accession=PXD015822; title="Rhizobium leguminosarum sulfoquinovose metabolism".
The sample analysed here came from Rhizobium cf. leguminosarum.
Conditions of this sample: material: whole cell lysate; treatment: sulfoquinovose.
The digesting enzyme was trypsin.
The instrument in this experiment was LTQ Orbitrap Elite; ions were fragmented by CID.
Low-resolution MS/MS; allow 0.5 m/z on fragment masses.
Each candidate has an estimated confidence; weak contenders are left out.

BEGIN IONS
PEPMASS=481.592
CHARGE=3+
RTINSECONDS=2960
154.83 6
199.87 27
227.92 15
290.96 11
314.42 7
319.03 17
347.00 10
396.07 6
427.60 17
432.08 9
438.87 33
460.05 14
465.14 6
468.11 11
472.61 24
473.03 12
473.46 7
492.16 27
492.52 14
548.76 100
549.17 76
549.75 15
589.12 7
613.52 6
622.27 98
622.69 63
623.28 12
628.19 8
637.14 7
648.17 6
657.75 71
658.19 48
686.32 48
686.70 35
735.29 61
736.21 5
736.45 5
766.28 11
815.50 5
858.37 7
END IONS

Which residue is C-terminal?
Lysine [K].

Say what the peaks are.
468.11 is y4; 290.96 is y5++ +I; 427.60 is y8++ +GTD; 492.16 is y9++ +E; 548.76 is y10++ +I; 622.27 is y11++ +F; 657.75 is y12++ +A; 438.87 is y12+++; 686.32 is y13++ +G; 199.87 is b3 +AGA; 347.00 is b4 +F; 460.05 is b5 +I; 589.12 is b6 +E; 628.19 is b7-H2O; 314.42 is b7-H2O++; 319.03 is a4; 432.08 is a5 or b9++

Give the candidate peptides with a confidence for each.
1. AGAFIEGTDIHALK (prob. 99%)

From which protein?
5'-nucleotidase SurE (surE, B5ZMG1, Rhizobium leguminosarum), residues 212 to 225; number of other genes with the same peptide: 1.